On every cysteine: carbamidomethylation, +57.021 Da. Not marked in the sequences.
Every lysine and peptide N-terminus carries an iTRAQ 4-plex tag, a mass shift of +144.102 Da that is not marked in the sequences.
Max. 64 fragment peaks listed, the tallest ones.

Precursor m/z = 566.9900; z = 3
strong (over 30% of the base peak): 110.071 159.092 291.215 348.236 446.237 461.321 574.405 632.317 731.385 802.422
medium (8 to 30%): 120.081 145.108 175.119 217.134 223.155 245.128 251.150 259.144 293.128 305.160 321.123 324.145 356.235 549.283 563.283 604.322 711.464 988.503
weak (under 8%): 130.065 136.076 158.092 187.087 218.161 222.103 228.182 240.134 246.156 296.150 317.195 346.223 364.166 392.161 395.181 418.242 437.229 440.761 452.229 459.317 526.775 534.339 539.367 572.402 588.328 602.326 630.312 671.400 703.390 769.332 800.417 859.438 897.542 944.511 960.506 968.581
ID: TAEWVAWHLLGK
Confidence: 99%
Elemental formula: C76[13C]6H123N19[15N]2O18; Theoretical neutral mass: 1697.9497 Da; Error: -0.9 ppm; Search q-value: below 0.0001; Species: Mus musculus
Peak annotations: 291.215 y(1), 348.236 y(2), 461.321 y(3), 574.405 y(4), 711.464 y(5), 356.235 y(5)(2+), 897.542 y(6), 968.581 y(7), 246.156 b(1), 317.195 b(2), 446.237 b(3), 632.317 b(4), 731.385 b(5), 802.422 b(6), 988.503 b(7), 563.283 b(8)(2+), 440.761 y(6)-NH3(2+), 218.161 a(1), 418.242 a(3), 604.322 a(4), 703.390 a(5), 960.506 a(7), 223.155 internal HL-CO, 251.150 internal HL, 296.150 internal WH-CO, 324.145 internal WH, 395.181 internal AWH, 437.229 internal WHL, 110.071 immonium H, 159.092 immonium W, 145.108 intact tag

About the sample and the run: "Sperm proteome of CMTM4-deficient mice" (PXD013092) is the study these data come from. Taxon: Mus musculus. Experimental condition: material: sperm; itraq mix: Cmtm4 knockout and wild type. Peptides were generated by digestion with trypsin. Analysis was carried out on Q Exactive.